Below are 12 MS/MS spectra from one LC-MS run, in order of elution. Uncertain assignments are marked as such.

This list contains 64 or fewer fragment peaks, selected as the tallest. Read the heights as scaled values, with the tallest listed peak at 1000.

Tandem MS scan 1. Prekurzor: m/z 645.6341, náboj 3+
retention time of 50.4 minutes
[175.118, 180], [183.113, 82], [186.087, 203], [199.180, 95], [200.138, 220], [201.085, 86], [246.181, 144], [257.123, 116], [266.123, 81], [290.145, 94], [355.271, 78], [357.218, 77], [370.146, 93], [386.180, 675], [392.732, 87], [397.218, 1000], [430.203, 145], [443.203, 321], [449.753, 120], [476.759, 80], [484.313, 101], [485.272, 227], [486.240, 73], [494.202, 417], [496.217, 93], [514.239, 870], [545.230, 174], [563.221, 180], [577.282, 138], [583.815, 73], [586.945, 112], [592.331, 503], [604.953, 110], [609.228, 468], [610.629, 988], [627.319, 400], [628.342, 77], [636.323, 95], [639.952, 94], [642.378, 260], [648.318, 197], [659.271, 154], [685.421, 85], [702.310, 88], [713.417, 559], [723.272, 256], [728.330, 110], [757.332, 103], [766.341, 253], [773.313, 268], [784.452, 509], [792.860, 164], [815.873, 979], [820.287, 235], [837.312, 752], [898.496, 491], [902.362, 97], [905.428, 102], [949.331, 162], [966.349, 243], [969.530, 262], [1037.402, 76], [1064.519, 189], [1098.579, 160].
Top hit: KLLESAAANAENNN(+0.98)GM(+15.99)DR
Probability correct: 0.99
Alternative assignments: none found
Formula: C76H127N25O32S
Calculated mass: 1933.8800 Da
From protein: Large ribosomal subunit protein uL22 (rplV, A0ABV1DCB6)
Fragment ions: 175.118 [y1], 290.145 [y2], 494.202 [y4], 609.228 [y5], 723.272 [y6], 837.312 [y7], 966.349 [y8], 1037.402 [y9], 355.271 [b3], 484.313 [b4], 642.378 [b6], 713.417 [b7], 357.218 [b7(2+)], 784.452 [b8], 392.732 [b8(2+)], 898.496 [b9], 449.753 [b9(2+)], 969.530 [b10], 485.272 [b10(2+)], 1098.579 [b11], 430.203 [y4-64], 545.230 [y5-64], 659.271 [y6-64], 773.313 [y7-64], 820.287 [y7-17], 902.362 [y8-64], 949.331 [y8-17], 476.759 [b10-17(2+)], 685.421 [a7], 639.952 [p-17(3+)], 257.123 [AAN internal]

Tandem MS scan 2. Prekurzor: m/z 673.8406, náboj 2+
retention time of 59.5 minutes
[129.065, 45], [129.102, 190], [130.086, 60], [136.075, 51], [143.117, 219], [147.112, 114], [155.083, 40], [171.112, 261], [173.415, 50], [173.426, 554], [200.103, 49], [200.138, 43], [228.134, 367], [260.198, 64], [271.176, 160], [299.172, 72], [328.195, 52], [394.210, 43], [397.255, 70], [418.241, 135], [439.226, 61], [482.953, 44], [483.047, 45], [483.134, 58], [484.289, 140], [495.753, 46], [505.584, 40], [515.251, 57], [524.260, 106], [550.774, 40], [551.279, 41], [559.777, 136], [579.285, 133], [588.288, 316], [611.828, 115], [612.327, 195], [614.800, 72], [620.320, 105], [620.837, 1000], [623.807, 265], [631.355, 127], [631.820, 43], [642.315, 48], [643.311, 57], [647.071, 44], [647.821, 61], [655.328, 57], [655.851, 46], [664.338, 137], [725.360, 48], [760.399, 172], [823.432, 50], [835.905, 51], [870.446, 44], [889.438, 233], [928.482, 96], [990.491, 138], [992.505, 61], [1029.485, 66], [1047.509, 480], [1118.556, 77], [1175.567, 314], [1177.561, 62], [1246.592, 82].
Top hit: VAGAGTEEFSHLK via the M+1 peak
Probability correct: 0.99
Alternative assignments: none found
Formula: C59H92N16O20
Calculated mass: 1344.6674 Da
From protein: Dihydroorotate dehydrogenase B (NAD(+)), electron transfer subunit (pyrK, C0D4A8)
Fragment ions: 147.112 [y1], 260.198 [y2], 397.255 [y3], 484.289 [y4], 631.355 [y5], 760.399 [y6], 889.438 [y7], 990.491 [y8], 495.753 [y8(2+)], 1047.509 [y9], 524.260 [y9(2+)], 1118.556 [y10], 559.777 [y10(2+)], 1175.567 [y11], 588.288 [y11(2+)], 1246.592 [y12], 623.807 [y12(2+)], 171.112 [b2], 228.134 [b3], 299.172 [b4], 129.102 [y1-18], 130.086 [y1-17], 1029.485 [y9-18], 515.251 [y9-18(2+)], 550.774 [y10-18(2+)], 579.285 [y11-18(2+)], 614.800 [y12-18(2+)], 439.226 [b6-18], 143.117 [a2], 200.138 [a3], 271.176 [a4], 664.338 [p-18(2+)], 129.065 [AG internal], 200.103 [AGA internal], 551.279 [y10-18(2+) 13C]

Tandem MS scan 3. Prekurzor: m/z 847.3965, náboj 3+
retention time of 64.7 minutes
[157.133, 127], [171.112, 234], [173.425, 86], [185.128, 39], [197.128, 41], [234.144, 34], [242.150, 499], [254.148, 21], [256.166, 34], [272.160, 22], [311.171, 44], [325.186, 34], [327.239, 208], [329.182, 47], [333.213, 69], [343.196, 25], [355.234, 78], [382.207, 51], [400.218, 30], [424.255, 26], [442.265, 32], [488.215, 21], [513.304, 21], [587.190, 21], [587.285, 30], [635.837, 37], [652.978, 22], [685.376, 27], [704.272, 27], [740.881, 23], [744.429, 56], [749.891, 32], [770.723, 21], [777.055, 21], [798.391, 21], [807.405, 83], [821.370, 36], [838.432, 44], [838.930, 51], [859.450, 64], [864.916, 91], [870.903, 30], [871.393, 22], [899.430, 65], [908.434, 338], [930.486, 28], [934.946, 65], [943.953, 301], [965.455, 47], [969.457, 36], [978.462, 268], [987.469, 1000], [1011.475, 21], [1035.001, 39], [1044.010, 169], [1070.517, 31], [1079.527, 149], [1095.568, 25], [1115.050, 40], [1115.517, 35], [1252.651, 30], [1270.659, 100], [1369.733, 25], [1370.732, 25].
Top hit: VAAISASDDEVGTMVADAM(+15.99)EK(+100.02)VSK
Probability correct: 0.35
Alternative assignments: anything else (0.65)
Fragment ions: 234.144 [y2], 333.213 [y3], 908.434 [y7], 171.112 [b2], 242.150 [b3], 355.234 [b4], 442.265 [b5], 513.304 [b6], 1115.517 [b12], 272.160 [y4-18(2+)], 424.255 [b5-18], 327.239 [a4], 256.166 [AAI internal], 343.196 [AAIS internal]

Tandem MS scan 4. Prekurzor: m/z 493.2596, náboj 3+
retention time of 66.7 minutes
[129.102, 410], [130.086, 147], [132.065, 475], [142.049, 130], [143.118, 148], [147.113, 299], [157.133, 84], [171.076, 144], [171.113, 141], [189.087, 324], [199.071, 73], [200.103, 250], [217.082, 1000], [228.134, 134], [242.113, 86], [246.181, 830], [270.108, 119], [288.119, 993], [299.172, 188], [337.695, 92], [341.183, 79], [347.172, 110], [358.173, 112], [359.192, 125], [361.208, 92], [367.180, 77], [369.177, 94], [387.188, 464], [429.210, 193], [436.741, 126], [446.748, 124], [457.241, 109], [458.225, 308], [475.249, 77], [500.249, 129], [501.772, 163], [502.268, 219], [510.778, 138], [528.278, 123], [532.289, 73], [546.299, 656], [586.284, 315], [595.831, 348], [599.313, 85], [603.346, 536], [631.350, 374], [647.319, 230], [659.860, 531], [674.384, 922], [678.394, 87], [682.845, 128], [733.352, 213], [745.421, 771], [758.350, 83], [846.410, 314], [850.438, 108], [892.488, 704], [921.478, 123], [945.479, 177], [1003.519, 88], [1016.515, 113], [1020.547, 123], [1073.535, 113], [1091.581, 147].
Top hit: LADEKAGN(+0.98)NLLYR
Probability correct: 0.60
Alternative assignments: anything else (0.40)
Fragment ions: 678.394 [y5], 850.438 [y7], 921.478 [y8], 647.319 [y11(2+)], 682.845 [y12(2+)], 157.133 [a2]

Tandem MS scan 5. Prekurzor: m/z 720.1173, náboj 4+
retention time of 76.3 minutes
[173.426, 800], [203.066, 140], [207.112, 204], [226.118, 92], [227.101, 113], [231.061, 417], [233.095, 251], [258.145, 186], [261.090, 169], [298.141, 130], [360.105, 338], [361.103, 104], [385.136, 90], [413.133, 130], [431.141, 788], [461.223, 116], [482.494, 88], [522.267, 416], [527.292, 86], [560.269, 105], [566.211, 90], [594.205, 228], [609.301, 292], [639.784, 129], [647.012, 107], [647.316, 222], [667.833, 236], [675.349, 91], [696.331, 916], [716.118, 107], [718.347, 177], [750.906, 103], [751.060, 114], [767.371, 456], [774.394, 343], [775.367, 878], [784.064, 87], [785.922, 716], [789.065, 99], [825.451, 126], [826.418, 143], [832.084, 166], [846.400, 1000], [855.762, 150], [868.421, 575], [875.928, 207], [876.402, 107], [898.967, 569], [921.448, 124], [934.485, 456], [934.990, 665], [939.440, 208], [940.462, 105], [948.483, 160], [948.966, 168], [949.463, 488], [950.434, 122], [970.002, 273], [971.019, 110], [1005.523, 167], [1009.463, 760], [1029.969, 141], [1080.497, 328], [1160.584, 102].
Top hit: AK(+58.01)PSVAAAAVQAPHAAAPEAAATASSPYSR
Probability correct: 0.40
Alternative assignments: anything else (0.60)
Fragment ions: 522.267 [y4], 609.301 [y5], 696.331 [y6], 767.371 [y7], 868.421 [y8], 939.440 [y9], 258.145 [b2], 825.451 [b9], 785.922 [b17(2+)], 898.967 [b19(2+)], 934.485 [b20(2+)], 970.002 [b21(2+)], 647.012 [b21(3+)], 1005.523 [b22(2+)], 921.448 [y9-18], 461.223 [y9-18(2+)], 1160.584 [y25-17(2+)], 298.141 [APE internal], 934.990 [b20(2+) 13C]

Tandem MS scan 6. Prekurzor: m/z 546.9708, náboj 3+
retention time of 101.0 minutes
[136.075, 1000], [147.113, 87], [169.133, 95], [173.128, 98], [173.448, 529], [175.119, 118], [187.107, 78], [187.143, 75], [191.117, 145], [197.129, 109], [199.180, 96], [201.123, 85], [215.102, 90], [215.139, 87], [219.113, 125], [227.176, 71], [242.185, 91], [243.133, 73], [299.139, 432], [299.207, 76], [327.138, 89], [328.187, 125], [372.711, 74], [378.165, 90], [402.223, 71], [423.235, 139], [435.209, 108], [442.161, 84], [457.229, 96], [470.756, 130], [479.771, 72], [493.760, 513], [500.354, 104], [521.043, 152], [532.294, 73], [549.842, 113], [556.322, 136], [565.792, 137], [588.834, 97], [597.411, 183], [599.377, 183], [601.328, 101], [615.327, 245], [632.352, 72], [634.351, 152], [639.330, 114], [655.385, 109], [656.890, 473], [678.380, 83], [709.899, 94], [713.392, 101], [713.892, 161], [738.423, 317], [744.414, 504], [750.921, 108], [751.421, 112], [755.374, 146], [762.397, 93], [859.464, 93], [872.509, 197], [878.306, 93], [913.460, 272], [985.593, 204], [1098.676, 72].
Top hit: unknown

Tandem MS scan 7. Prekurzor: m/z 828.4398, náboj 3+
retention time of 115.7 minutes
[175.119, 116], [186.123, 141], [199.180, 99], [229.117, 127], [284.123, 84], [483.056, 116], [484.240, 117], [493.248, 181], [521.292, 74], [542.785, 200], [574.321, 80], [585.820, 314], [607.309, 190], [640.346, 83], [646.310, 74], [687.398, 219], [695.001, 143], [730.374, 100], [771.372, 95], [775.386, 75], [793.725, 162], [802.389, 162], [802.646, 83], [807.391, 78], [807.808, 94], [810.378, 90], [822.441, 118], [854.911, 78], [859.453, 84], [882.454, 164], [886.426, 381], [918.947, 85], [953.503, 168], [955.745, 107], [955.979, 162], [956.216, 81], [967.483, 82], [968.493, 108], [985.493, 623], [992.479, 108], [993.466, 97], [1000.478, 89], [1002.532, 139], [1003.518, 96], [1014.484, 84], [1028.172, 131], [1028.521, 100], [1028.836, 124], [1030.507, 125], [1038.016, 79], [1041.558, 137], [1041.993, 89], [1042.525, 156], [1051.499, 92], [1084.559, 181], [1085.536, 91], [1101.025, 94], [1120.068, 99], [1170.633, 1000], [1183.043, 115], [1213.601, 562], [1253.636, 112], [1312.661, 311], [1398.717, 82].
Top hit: RGVVETDEVVEVPADTVIAAVGEK via the M+1 peak
Probability correct: 0.90
Alternative assignments: none found
Formula: C107H180N28O39
Calculated mass: 2481.2962 Da
From protein: Putative selenate reductase, YgfK subunit (CLOSTASPAR_03229, C0D1U0)
Fragment ions: 574.321 [y6], 687.398 [y7], 1002.532 [y10], 1170.633 [y12], 585.820 [y12(2+)], 886.426 [b8], 985.493 [b9], 493.248 [b9(2+)], 1084.559 [b10], 542.785 [b10(2+)], 1213.601 [b11], 607.309 [b11(2+)], 1312.661 [b12], 967.483 [b9-18], 484.240 [b9-18(2+)], 822.441 [p-17(3+)], 229.117 [VE internal], 284.123 [PAD internal], 968.493 [b9-18 13C]

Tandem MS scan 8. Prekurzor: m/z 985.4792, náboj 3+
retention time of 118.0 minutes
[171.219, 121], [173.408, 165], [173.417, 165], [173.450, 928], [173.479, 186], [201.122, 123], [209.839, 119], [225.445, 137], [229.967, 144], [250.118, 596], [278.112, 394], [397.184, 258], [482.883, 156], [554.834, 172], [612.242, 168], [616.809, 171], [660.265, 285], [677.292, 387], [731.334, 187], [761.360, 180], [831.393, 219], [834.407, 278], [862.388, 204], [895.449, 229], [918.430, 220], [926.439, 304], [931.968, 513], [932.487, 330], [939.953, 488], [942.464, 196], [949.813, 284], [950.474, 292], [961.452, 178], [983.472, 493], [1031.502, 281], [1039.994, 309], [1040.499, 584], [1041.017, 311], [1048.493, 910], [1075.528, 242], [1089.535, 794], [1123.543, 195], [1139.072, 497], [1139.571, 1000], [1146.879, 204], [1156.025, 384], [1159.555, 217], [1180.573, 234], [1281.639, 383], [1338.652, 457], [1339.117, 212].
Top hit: NYDGNLVVISPNTKDFQPNLDEFGEK via the M+1 peak
Probability correct: 0.90
Alternative assignments: none found
Formula: C131H197N33O45
Calculated mass: 2952.4141 Da
From protein: Aminotransferase (WMQ36_28745, A0ABV1DGS2)
Fragment ions: 1048.493 [y9], 834.407 [y14(2+)], 939.953 [y16(2+)], 983.472 [y17(2+)], 1039.994 [y18(2+)], 1089.535 [y19(2+)], 1139.072 [y20(2+)], 1338.652 [y24(2+)], 278.112 [b2], 677.292 [b6], 1075.528 [b10], 1031.502 [y18-17(2+)], 660.265 [b6-17], 250.118 [a2], 1040.499 [y18(2+) 13C], 1139.571 [y20(2+) 13C]

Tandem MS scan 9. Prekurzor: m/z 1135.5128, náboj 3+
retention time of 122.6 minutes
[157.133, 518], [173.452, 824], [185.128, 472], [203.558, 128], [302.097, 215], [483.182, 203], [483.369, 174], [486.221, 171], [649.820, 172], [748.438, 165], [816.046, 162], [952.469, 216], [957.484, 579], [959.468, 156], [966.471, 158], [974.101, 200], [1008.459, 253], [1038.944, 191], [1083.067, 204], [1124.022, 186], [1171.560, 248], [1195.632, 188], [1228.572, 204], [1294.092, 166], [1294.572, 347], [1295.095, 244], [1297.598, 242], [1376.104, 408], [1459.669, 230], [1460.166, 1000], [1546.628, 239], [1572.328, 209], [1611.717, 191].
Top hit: ALEGDPAYMDYYIFRDGEPENPPTNWQSK via the M+1 peak
Probability correct: 0.60
Alternative assignments: anything else (0.40)
Fragment ions: 957.484 [y8], 1228.572 [y20(2+)], 1294.092 [y21(2+)], 1459.669 [y24(2+)], 185.128 [b2], 486.221 [b5], 157.133 [a2], 302.097 [EGD internal], 1460.166 [y24(2+) 13C]

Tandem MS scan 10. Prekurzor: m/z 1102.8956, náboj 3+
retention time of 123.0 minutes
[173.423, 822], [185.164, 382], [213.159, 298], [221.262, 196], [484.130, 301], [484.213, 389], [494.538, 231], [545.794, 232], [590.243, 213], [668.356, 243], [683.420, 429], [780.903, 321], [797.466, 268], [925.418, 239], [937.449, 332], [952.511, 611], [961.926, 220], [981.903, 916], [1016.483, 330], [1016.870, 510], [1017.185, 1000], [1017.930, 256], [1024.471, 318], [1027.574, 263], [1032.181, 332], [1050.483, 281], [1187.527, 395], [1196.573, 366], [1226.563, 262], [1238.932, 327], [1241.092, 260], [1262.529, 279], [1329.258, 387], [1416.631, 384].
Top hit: LIQEFQDKGLYVGSVVITQYSGQSGADQFK via the M+1 peak
Probability correct: 0.60
Alternative assignments: anything else (0.40)
Fragment ions: 937.449 [y9], 1024.471 [y10], 1187.527 [y11], 1416.631 [y13], 668.356 [b11(2+)], 780.903 [b14-18(2+)]

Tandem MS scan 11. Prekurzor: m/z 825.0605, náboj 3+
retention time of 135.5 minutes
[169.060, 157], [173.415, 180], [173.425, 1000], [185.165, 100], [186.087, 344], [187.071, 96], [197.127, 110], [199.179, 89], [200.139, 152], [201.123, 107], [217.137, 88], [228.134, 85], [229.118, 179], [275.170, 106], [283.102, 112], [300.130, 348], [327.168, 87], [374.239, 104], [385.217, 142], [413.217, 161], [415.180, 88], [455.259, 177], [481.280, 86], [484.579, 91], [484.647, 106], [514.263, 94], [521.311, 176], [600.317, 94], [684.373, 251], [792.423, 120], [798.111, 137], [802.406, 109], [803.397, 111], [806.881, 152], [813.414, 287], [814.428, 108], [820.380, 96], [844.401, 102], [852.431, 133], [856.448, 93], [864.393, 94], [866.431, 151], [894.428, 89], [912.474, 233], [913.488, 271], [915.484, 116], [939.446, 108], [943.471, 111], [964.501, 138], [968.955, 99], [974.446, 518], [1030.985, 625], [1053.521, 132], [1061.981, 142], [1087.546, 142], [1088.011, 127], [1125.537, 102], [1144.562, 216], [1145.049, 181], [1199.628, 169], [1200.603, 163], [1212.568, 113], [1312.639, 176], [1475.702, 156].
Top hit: GQNILGYN(+0.98)HYADDVVEYFVQK
Probability correct: 0.98
Alternative assignments: none found
Formula: C113H161N27O36
Calculated mass: 2472.1598 Da
Fragment ions: 275.170 [y2], 374.239 [y3], 521.311 [y4], 684.373 [y5], 813.414 [y6], 912.474 [y7], 1312.639 [y11], 1475.702 [y12], 806.881 [y13(2+)], 864.393 [y14(2+)], 974.446 [y16(2+)], 1030.985 [y17(2+)], 1087.546 [y18(2+)], 1144.562 [y19(2+)], 186.087 [b2], 300.130 [b3], 413.217 [b4], 169.060 [b2-17], 283.102 [b3-17], 385.217 [a4], 187.071 [AD internal], 200.139 [NI-28 internal], 201.123 [VE-28 internal], 228.134 [NI internal], 229.118 [VE internal]

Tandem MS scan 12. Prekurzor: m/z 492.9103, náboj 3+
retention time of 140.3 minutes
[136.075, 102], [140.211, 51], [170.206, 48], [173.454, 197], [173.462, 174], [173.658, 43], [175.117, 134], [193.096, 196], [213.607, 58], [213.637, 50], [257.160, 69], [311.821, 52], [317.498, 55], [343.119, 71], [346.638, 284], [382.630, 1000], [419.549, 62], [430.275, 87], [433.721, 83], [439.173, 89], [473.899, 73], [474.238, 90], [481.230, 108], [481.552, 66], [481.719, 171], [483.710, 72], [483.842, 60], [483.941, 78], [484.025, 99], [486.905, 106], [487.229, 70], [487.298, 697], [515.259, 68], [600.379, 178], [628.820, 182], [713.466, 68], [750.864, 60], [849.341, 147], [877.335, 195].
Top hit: GYNIYDLIGGVVR, carrying a calcium ion in place of two protons (+37.947 Da) at an undetermined site
Probability correct: 0.90
Alternative assignments: none found
Fragment ions: 175.117 [y1], 430.275 [y4], 487.298 [y5], 600.379 [y6], 713.466 [y7], 433.721 [y8(2+)], 515.259 [y9(2+)], 628.820 [y11(2+)], 419.549 [y11(3+)], 473.899 [y12(3+)], 877.335 [b7], 257.160 [y2-17], 193.096 [a2], 849.341 [a7], 486.905 [p-18(3+)], 487.229 [p-17(3+)], 136.075 [Imm-Y], 474.238 [y12(3+) 13C]

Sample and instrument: Anaerobic cultures treated 4 h with 50 µM urolithin M6 or DMSO; cells pelleted, PBS-washed, sonicated in Tris/NaCl lysis buffer with protease inhibitors; soluble proteins analysed by untargeted LC-MS/MS on an Orbitrap Fusion. Conditions of this sample: material: cell lysate; treatment: vehicle (DMSO); time: 4 h. The proteins had been digested by trypsin. Acquisition instrument: Orbitrap Fusion.